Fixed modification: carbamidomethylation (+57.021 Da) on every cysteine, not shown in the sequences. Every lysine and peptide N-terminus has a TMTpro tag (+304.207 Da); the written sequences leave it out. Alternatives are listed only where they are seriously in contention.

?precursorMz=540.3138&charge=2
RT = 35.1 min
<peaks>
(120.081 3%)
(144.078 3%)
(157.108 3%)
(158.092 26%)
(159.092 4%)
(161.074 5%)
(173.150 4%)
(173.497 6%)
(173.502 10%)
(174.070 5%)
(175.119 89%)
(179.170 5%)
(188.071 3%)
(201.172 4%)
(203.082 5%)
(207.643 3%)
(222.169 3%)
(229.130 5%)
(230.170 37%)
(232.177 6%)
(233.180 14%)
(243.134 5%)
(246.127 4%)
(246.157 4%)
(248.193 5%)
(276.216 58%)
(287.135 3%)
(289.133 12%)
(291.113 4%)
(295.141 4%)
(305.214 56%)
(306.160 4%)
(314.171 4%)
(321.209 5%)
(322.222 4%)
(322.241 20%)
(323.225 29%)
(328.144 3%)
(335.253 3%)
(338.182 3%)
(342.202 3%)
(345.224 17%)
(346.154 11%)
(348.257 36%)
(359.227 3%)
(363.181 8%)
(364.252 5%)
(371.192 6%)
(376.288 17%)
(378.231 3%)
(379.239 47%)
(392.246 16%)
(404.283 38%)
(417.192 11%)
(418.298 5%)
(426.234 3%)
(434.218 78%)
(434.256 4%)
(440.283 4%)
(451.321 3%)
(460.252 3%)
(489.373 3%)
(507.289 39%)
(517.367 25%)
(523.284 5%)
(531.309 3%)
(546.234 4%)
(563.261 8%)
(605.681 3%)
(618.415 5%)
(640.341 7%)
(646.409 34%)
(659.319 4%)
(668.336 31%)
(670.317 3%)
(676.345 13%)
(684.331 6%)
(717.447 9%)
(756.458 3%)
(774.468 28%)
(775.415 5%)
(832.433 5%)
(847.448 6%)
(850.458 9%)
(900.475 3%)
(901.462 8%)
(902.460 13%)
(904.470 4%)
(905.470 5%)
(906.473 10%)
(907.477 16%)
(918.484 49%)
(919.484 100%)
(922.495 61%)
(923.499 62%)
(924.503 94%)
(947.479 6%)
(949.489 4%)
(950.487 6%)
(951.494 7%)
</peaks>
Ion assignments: y1 (175.119), y2 (306.160), y3 (363.181), y4 (434.218), y5 (563.261), y6 (676.345), b1 (404.283), b2 (517.367), b3 (646.409), b4 (717.447), b5 (774.468), y1-H2O (157.108), y1-NH3 (158.092), y2-NH3 (289.133), y3-NH3 (346.154), y4-NH3 (417.192), y5-NH3 (546.234), y6-NH3 (659.319), b5-H2O (756.458), a1 (376.288), a2 (489.373), a3 (618.415), precursor-H2O^2+ (531.309), internal-LEA (314.171), internal-LEAG (371.192), cleaved tag (305.214)
Suggested sequence: VLEAGMR [99%]
Modifications: only the fixed ones; Theoretical neutral mass: 1078.6130 Da; Error: +0.1 ppm; Explained intensity: 33%; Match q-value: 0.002; From protein: Protein deacetylase HDAC6 (Hdac6, A0A8I6GM68); Protein positions: 904-910; Organism: Rattus norvegicus; Observed mass: 1078.613 Da; Order taken from the database: none

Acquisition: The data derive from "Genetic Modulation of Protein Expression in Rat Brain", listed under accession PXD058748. The sample was taken from Rattus norvegicus. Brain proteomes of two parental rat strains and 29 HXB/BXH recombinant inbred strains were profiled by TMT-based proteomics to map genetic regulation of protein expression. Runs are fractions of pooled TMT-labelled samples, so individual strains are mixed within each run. Sample conditions: material: whole brain. The digesting enzyme was trypsin. The peptide ions were fragmented by HCD; the mass spectrometer was Orbitrap Fusion.